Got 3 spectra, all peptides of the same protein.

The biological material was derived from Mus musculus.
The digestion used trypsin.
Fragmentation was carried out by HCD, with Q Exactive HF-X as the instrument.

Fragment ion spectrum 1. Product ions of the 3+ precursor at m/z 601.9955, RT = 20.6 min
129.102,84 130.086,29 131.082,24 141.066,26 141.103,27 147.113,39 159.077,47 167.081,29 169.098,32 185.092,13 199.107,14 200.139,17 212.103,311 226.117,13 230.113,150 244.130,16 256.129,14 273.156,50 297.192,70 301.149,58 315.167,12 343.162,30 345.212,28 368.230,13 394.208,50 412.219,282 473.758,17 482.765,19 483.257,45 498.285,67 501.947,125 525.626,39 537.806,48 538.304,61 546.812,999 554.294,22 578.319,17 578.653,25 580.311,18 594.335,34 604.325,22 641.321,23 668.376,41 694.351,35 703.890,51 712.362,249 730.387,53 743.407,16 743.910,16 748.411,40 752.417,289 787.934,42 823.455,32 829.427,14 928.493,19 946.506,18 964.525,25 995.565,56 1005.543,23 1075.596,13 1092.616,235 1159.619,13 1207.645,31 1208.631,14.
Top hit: ASAAPAKDPPARTAPGPTK
Confidence in the match: 0.99
Interpreted peaks: [(147.11, "y1"), (345.21, "y3"), (995.57, "y10"), (498.29, "y10^2"), (1092.62, "y11"), (546.81, "y11^2"), (1207.65, "y12"), (604.33, "y12^2"), (668.38, "y13^2"), (703.89, "y14^2"), (752.42, "y15^2"), (787.93, "y16^2"), (525.63, "y16^3"), (823.46, "y17^2"), (578.32, "y18^3"), (159.08, "b2"), (230.11, "b3"), (301.15, "b4"), (712.36, "b8"), (730.39, "b16^2"), (129.10, "y1-18"), (130.09, "y1-17"), (1075.60, "y11-17"), (537.81, "y11-18^2"), (538.30, "y11-17^2"), (743.41, "y15-18^2"), (743.91, "y15-17^2"), (141.07, "b2-18"), (212.10, "b3-18"), (580.31, "b7-17"), (694.35, "b8-18"), (131.08, "a2"), (273.16, "a4"), (141.10, "int(AP-28)"), (169.10, "int(AP)"), (199.11, "int(PT)"), (200.14, "int(AK)"), (226.12, "int(APG)"), (244.13, "int(KD)"), (256.13, "int(GPT)"), (297.19, "int(PAK)"), (315.17, "int(AKD)"), (368.23, "int(APAK)"), (412.22, "int(PAKD)"), (594.34, "int(PPARTA)"), (578.65, "y18^3 isotope")]

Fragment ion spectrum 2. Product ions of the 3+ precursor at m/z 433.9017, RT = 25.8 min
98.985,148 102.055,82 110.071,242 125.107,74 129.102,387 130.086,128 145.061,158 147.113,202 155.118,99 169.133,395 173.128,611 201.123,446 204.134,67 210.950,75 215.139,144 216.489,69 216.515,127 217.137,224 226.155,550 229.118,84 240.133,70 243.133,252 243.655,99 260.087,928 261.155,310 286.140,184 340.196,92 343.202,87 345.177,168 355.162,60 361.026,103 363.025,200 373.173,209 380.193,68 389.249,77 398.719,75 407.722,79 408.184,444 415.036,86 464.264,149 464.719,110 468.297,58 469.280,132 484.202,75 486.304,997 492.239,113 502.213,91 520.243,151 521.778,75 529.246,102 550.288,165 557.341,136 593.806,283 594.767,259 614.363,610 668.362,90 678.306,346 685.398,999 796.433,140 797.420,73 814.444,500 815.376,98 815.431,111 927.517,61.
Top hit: LSGDLEAGAPKNK
Confidence in the match: 0.99
Interpreted peaks: [(147.11, "y1"), (261.16, "y2"), (389.25, "y3"), (486.30, "y4"), (243.66, "y4^2"), (557.34, "y5"), (614.36, "y6"), (685.40, "y7"), (343.20, "y7^2"), (814.44, "y8"), (407.72, "y8^2"), (927.52, "y9"), (464.26, "y9^2"), (521.78, "y10^2"), (550.29, "y11^2"), (593.81, "y12^2"), (201.12, "b2"), (373.17, "b4"), (129.10, "y1-18"), (130.09, "y1-17"), (469.28, "y4-17"), (668.36, "y7-17"), (796.43, "y8-18"), (797.42, "y8-17"), (398.72, "y8-18^2"), (240.13, "b3-18"), (355.16, "b4-18"), (173.13, "a2"), (345.18, "a4"), (145.06, "int(SG)"), (215.14, "int(LE-28)"), (226.16, "int(PK)"), (229.12, "int(DL)"), (243.13, "int(LE)"), (260.09, "int(SGD)"), (286.14, "int(GDL)"), (340.20, "int(PKN)"), (102.06, "imm(E)")]

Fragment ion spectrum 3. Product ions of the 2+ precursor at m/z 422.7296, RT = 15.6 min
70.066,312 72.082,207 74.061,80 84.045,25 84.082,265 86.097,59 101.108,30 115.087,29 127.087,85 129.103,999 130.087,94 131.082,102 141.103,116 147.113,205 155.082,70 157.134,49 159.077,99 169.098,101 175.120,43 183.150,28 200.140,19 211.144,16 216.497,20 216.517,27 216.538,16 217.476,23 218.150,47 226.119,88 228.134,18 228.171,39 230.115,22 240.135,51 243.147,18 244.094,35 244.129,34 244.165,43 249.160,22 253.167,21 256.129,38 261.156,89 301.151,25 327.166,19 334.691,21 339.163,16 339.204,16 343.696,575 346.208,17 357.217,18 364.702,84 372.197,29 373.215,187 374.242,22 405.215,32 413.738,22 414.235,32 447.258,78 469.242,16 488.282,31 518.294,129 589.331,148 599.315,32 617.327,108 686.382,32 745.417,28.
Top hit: TGPAATQAK
Confidence in the match: 0.99
Interpreted peaks: [(147.11, "y1"), (218.15, "y2"), (346.21, "y3"), (447.26, "y4"), (518.29, "y5"), (589.33, "y6"), (686.38, "y7"), (343.70, "y7^2"), (159.08, "b2"), (256.13, "b3"), (327.17, "b4"), (129.10, "y1-18"), (130.09, "y1-17"), (200.14, "y2-18"), (334.69, "y7-18^2"), (74.06, "a1"), (131.08, "a2"), (228.13, "a3"), (226.12, "int(GPA)"), (240.14, "int(PAA)"), (244.13, "int(AAT)"), (301.15, "int(ATQ)"), (469.24, "int(PAATQ)"), (70.07, "imm(P)"), (84.05, "imm(Q-17)"), (84.08, "imm(K-17)"), (101.11, "imm(K)")]

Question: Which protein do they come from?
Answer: Treacle protein (Tcof1, O08784).

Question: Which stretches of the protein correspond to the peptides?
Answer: ASAAPAKDPPARTAPGPTK (223-241), TGPAATQAK (328-336), LSGDLEAGAPKNK (1190-1202).

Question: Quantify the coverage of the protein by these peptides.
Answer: 41 of its 1320 residues (3%).